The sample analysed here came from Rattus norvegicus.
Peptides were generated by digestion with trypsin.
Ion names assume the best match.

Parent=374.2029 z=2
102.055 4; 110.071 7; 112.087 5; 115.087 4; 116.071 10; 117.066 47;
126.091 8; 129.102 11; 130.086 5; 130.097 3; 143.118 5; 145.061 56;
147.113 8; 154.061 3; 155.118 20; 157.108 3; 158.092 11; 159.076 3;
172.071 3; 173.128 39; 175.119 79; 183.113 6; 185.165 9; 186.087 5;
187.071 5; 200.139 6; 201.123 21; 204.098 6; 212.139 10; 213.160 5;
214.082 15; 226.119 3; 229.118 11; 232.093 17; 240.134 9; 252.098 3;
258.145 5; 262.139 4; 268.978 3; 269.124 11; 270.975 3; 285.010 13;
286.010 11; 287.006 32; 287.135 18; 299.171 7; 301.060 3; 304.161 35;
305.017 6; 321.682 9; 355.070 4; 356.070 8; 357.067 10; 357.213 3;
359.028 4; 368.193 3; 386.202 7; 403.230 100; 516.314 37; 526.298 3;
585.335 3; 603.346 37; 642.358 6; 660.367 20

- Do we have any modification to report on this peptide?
  Modifications to report: none.

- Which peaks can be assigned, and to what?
  403.230 = y3 | 175.119 = y1 | 145.061 = b2 | 117.066 = a2 | 173.128 = int(SL-CO) | 603.346 = y5 | 516.314 = y4 | 304.161 = y2 | 201.123 = int(SL) | 660.367 = y6 | 287.135 = y2-NH3 | 232.093 = b3 | 214.082 = b3-H2O | 229.118 = int(VE) | 158.092 = y1-NH3 | 321.682 = y6-H2O^2 | 185.165 = int(LV-CO) | 240.134 = int(GSL-H2O) | 386.202 = y3-NH3 | 204.098 = a3 | 183.113 = int(SL-H2O) | 642.358 = y6-H2O | 213.160 = int(LV) | 112.087 = immonium R-NH3 | 258.145 = int(GSL) | 102.055 = immonium E | 357.213 = int(GSLV) | 585.335 = y5-H2O | 157.108 = y1-H2O

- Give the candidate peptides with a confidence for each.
  SGSLVER 99%